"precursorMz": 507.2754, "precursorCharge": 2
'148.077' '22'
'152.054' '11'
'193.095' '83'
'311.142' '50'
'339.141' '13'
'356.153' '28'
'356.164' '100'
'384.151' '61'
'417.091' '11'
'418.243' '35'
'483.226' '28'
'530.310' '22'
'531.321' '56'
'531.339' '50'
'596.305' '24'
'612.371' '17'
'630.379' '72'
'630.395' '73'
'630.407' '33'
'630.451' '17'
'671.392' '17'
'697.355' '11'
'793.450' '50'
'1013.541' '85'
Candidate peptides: {"[Carbamidomethyl]-YYVITAAR": 0.85}
Molecular formula: C47H72N12O13 | Monoisotopic mass: 1012.5342 Da | Precursor mass error: +2.0 ppm | Bonds covered: 5 of 7 | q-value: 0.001 | Order taken from the database: A6-R8
Fragment assignments:
m/z 193.095: a1
m/z 356.164: a2
m/z 384.151: b2
m/z 418.243: y4
m/z 483.226: b3
m/z 531.321: y5
m/z 596.305: b4
m/z 612.371: y6-H2O
m/z 630.395: y6
m/z 697.355: b5
m/z 793.450: y7
m/z 1013.541: parent

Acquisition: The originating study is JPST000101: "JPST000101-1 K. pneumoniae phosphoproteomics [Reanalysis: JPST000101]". Sampled organism(s): Klebsiella pneumoniae. Phosphoproteomics of bacteria using a phosphopeptide enrichment protocol designed to identify over 1000 phosphopeptides from a single bacterial sample, used to define serine/threonine phosphorylation motifs. Conditions of this sample: extract: phosphopeptide enrichment. The sample was digested using trypsin. Source instrument: TripleTOF 5600.